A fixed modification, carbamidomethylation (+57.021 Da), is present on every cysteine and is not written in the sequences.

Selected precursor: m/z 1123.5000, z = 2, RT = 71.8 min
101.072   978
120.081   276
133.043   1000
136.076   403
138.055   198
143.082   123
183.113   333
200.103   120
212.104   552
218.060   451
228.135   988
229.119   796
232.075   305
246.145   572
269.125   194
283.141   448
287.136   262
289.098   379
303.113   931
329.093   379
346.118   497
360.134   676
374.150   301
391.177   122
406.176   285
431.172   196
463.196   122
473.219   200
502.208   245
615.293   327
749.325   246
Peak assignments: 246.145 = y2 | 406.176 = y3 | 463.196 = y4 | 749.325 = y7 | 143.082 = b2 | 303.113 = b3 | 374.150 = b4 | 502.208 = b5 | 615.293 = b6 | 228.135 = y2-H2O | 229.119 = y2-NH3 | 269.125 = int. GTQ-H2O | 287.136 = int. GTQ | 346.118 = int. QGC | 360.134 = int. CAQ | 431.172 = int. ACAQ | 473.219 = int. CAQL | 101.072 = imm Q | 120.081 = imm F | 133.043 = imm C(cam) | 136.076 = imm Y
Peptide: AACAQLSDFLQEYGTQGCQV (90%)
Calculated monoisotopic mass: 2244.9780 Da
Cleavages seen: 9 of 19
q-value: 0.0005
Neutral mass: 2244.985 Da
Stretches of unproven order: S7-Y13, G14-Q16, Q19-V20

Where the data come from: The sample is from Equus caballus. Experimental condition: material: synovial fluid; extract: ProteoMiner depleted. The proteins underwent trypsin digestion. Run on Q Exactive.